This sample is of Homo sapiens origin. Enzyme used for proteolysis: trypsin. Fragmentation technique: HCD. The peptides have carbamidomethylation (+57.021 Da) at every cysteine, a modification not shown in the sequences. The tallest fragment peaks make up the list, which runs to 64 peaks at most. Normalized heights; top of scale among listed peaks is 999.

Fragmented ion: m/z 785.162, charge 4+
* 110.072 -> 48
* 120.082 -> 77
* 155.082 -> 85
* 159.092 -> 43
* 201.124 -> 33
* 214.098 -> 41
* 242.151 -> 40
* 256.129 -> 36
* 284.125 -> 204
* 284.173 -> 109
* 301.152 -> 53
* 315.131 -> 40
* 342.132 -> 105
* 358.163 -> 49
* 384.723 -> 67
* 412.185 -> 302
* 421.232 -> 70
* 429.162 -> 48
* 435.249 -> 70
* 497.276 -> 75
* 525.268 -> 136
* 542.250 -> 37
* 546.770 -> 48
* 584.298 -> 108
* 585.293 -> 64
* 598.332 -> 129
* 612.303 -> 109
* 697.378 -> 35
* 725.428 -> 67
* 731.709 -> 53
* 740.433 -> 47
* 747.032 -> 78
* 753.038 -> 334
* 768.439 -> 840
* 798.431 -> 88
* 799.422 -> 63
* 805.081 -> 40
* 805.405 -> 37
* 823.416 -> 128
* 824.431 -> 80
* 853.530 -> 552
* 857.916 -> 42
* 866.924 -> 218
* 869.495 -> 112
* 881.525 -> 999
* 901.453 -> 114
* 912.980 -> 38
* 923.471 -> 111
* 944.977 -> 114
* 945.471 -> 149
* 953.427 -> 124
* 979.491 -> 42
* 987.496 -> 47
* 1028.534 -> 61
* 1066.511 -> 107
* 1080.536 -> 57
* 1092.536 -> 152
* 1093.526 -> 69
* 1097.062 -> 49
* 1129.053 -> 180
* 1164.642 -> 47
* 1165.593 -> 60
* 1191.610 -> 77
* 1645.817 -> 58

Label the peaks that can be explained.
284.173 (y2), 421.232 (y3), 584.298 (y4), 697.378 (y5), 798.431 (y6), 945.471 (y7), 1092.536 (y8), 546.770 (y8++), 1191.610 (y9), 1645.817 (y13), 823.416 (y13++), 866.924 (y14++), 923.471 (y15++), 987.496 (y16++), 1080.536 (y18++), 1129.053 (y19++), 753.038 (y19+++), 598.332 (b5), 768.439 (b7), 384.723 (b7++), 881.525 (b8), 1164.642 (b11), 1028.534 (y8-CH4SO), 857.916 (y14-H2O++), 1097.062 (y19-CH4SO++), 853.530 (a8), 155.082 (internal-PG), 201.124 (internal-IS), 242.151 (internal-LQ), 284.125 (internal-PGE), 315.131 (internal-GEQ), 342.132 (internal-PED), 358.163 (internal-EDI), 412.185 (internal-PGEQ), 429.162 (internal-SPED), 525.268 (internal-PGEQI), 612.303 (internal-PGEQIS), 110.072 (H immonium), 120.082 (F immonium)

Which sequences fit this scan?
RLQAELGIPGEQISPEDIVFM[+15.9949]TIYHHK 0.99